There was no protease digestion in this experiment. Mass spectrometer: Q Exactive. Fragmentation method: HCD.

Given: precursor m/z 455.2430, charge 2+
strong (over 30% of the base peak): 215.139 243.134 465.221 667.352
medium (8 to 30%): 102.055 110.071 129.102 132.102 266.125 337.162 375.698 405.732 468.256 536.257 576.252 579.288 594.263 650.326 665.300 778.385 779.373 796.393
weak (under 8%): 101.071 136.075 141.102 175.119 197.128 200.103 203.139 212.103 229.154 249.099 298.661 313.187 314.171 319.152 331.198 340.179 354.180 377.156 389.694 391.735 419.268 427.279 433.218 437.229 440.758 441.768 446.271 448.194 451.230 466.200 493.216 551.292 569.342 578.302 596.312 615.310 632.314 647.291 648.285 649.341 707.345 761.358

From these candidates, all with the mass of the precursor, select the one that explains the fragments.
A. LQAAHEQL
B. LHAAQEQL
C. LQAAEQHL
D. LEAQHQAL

Option D.

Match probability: 0.99
Marked peaks: Imm-Q 101.071, Imm-E 102.055, Imm-H 110.071, y1 132.102, AQ internal 200.103, y2 203.139, a2 215.139, b2 243.134, QH internal 266.125, y5++ 298.661, y3-H2O 313.187, b3 314.171, y3 331.198, AQH internal 337.162, b6++ 354.180, b7++ 389.694, y4-NH3 451.230, AQHQ internal 465.221, y4 468.256, a5 551.292, b5 579.288, y5 596.312, y6-NH3 650.326, y6 667.352, b6 707.345, b7-NH3 761.358, b7 778.385, y7-NH3 779.373, y7 796.393